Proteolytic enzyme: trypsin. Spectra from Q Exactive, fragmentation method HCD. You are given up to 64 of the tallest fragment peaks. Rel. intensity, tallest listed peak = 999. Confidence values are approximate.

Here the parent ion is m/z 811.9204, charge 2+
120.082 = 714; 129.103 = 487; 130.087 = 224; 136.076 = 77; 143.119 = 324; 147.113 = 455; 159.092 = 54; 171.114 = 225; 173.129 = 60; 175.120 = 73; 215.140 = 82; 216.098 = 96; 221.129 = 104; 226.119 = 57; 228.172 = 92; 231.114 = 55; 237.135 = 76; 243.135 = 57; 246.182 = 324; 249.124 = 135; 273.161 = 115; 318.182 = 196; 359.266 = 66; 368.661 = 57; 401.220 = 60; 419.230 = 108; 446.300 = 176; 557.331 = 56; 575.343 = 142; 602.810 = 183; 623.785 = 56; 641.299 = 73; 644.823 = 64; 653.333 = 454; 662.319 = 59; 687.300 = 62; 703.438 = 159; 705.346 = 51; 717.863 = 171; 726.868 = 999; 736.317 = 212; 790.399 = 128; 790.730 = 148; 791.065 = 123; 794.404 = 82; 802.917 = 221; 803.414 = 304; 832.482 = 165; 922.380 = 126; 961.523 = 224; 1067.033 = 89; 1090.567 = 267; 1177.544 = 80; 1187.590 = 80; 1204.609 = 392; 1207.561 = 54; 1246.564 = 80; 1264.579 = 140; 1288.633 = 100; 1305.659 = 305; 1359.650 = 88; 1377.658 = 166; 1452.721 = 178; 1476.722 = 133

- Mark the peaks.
  imm(F) = 120.082, y1-H2O = 129.103, y1-NH3 = 130.087, a2 = 143.119, y1 = 147.113, b2 = 171.114, TN internal = 216.098, FT-CO internal = 221.129, y2-H2O = 228.172, FT-H2O internal = 231.114, y2 = 246.182, FT internal = 249.124, b3 = 318.182, y3 = 359.266, b4-H2O = 401.220, b4 = 419.230, y4 = 446.300, y5-H2O = 557.331, y5 = 575.343, y10^2+ = 602.810, b11-H2O^2+ = 623.785, y11-NH3^2+ = 644.823, y11^2+ = 653.333, b6 = 662.319, y6 = 703.438, y12-H2O^2+ = 717.863, y12^2+ = 726.868, precursor-H2O^2+ = 802.917, precursor-NH3^2+ = 803.414, y7 = 832.482, y8 = 961.523, y9 = 1090.567, b10 = 1177.544, y10-NH3 = 1187.590, y10 = 1204.609, b11-H2O = 1246.564, b11 = 1264.579, y11-NH3 = 1288.633, y11 = 1305.659, b12-H2O = 1359.650, b12 = 1377.658, y12 = 1452.721, b13 = 1476.722

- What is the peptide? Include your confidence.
  GIFTNEEEKESIVK
Est. probability: 0.99
Not ruled out: none close

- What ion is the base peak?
  The m/z 726.868 peak is y12^2+, meaning the last 12 residues (FTNEEEKESIVK), charge 2+.

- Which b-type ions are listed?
  b2, b3, b4, b6, b10, b11, b12 and b13.